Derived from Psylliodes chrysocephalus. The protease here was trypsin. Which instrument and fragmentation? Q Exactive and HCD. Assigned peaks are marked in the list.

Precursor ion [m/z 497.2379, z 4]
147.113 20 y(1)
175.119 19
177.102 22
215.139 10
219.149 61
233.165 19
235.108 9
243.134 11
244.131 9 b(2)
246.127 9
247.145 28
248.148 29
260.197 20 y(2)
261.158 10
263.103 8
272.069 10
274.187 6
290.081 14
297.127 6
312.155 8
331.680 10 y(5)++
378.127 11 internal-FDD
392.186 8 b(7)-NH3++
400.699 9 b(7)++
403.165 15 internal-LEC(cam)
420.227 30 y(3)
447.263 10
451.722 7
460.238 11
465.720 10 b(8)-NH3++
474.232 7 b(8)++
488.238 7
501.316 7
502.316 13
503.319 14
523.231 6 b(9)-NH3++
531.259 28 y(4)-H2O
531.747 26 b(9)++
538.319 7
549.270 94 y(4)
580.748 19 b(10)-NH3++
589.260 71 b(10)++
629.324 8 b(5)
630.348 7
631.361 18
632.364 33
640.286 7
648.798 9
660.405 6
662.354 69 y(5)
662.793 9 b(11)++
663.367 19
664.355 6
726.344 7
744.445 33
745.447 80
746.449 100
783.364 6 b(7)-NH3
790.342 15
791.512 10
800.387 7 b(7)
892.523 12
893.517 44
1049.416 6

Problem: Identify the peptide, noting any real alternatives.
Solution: KDKEQGNFDDFLEC(cam)LK (confidence 99%)

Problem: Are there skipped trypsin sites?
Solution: Missed cleavages: 2; C-terminal to K1 and K3.

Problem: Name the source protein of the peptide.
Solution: Myosin light chain alkali (PSYICH_LOCUS12988, A0A9P0GK47), residues 76 to 91.